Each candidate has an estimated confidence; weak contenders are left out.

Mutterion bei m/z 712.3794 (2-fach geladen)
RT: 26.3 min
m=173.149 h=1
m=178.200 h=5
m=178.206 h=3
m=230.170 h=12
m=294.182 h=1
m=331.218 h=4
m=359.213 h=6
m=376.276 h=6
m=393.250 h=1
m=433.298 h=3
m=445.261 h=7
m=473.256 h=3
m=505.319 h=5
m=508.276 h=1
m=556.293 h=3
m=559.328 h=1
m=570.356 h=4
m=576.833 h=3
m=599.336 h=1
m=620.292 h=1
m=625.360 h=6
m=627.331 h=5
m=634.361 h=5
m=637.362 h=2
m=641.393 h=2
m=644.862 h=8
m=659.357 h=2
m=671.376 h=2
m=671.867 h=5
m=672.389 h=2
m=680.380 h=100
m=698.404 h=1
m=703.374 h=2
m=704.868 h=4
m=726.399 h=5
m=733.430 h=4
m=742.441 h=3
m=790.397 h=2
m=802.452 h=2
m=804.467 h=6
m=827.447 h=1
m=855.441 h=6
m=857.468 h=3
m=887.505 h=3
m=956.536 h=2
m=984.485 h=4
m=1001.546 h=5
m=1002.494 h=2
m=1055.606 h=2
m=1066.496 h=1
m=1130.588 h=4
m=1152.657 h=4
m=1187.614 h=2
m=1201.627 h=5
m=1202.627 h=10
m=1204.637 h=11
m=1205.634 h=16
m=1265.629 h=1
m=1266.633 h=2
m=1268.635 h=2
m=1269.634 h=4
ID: (tmt)-ENM(ox)AVEEK(tmt), firm
Mods: a TMT 6/10/11-plex tag on the N-terminus, oxidation on M3 and a TMT 6/10/11-plex tag on K8; Elemental formula: C54[13C]8H104N12[15N]2O21S; Calculated mass: 1422.7430 Da; Precursor mass error: +0.9 ppm; Bonds covered: 7 of 7; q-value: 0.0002; From protein: Coiled-coil domain-containing protein 9 (Ccdc9, Q8VC31); Organism: Mus musculus; Residues whose order the peaks leave open: none
Peaks accounted for: {"p-CH4SO++": 680.380, "cleaved tag": 230.170, "a2": 445.261, "b1": 359.213, "y1": 376.276, "b6-CH4SO": 855.441, "y5": 804.467, "y7-CH4SO": 1001.546, "y3": 634.361, "b5-CH4SO": 726.399, "y2": 505.319, "b4-CH4SO": 627.331, "y4": 733.430, "b7-CH4SO": 984.485, "a1": 331.218, "y6-CH4SO": 887.505, "b2": 473.256, "b3-CH4SO": 556.293, "p-H2O++": 703.374, "b5": 790.397, "b3": 620.292}

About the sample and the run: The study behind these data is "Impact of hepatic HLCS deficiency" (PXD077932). The material is from Mus musculus. Sample details: run type: fraction series; material: liver; genotype: Hlcs floxed; time: 24 h fasted; tmt mix: eGFP-injected control and iCre-injected Hlcs liver knockout; fraction: 6. The peptides result from digestion with trypsin. These are HCD spectra acquired on Orbitrap Fusion Lumos.